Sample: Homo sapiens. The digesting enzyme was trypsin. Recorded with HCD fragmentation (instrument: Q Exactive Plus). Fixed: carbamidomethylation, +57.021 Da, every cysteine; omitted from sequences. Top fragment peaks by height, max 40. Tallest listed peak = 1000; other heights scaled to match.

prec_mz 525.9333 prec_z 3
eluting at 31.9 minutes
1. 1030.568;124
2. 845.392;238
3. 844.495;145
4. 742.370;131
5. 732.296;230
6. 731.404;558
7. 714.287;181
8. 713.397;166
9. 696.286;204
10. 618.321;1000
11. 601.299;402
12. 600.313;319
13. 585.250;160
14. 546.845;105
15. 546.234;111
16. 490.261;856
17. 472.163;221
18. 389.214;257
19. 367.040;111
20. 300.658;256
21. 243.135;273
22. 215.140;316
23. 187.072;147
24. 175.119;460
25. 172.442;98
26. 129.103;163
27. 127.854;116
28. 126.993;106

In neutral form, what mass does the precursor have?
The value is 1574.778 Da, the product of (m/z − 1.00728) and 3.

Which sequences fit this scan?
LESSEGEIIQTVDR
Estimated probability: 99%

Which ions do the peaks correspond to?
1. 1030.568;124 y9
2. 845.392;238 b8
3. 844.495;145 y7
4. 742.370;131 ?
5. 732.296;230 b7
6. 731.404;558 y6
7. 714.287;181 b7-H2O
8. 713.397;166 y6-H2O
9. 696.286;204 ?
10. 618.321;1000 y5
11. 601.299;402 y5-NH3
12. 600.313;319 y5-H2O
13. 585.250;160 b6-H2O
14. 546.845;105 ?
15. 546.234;111 b5
16. 490.261;856 y4
17. 472.163;221 ?
18. 389.214;257 y3
19. 367.040;111 ?
20. 300.658;256 y5-H2O++
21. 243.135;273 b2
22. 215.140;316 a2
23. 187.072;147 EG internal
24. 175.119;460 y1
25. 172.442;98 ?
26. 129.103;163 ?
27. 127.854;116 ?
28. 126.993;106 ?

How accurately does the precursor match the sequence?
m/z (calc) = 525.9335; error = -0.4 ppm.

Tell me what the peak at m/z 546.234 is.
m/z 546.234 is assigned as b5, that is, the first 5 residues (LESSE), charge 1+.

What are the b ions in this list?
b2, b5, b7 and b8.